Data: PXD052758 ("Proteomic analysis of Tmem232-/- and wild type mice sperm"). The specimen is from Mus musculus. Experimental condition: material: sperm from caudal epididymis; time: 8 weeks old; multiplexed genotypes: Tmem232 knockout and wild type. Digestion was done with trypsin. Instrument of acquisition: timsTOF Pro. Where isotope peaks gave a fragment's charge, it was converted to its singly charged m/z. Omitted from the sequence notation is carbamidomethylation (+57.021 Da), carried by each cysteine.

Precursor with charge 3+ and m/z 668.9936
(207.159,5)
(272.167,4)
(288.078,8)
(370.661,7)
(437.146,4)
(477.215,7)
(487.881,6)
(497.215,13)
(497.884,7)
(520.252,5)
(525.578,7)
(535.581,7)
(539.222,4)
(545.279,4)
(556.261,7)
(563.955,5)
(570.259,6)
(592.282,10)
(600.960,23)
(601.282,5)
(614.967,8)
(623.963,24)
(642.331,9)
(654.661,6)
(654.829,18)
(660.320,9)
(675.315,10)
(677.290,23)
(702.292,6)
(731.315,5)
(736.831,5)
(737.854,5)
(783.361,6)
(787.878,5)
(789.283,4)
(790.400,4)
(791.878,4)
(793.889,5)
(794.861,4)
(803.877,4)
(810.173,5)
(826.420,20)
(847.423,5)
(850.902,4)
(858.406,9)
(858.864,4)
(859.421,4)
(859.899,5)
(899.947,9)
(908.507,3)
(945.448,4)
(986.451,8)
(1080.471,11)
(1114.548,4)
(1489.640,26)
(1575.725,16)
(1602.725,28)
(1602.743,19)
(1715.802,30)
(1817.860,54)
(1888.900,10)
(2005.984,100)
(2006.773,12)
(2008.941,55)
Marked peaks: b4 = 556.261 | y14^2 = 793.889 | b14^2 = 858.406 | b8 = 1080.471 | b12 = 1489.640 | b13 = 1602.725 | b14 = 1715.802
Best match: RFDHMQQHSGQHLITAV (tentative, 55%)
Observed mass: 2003.959 Da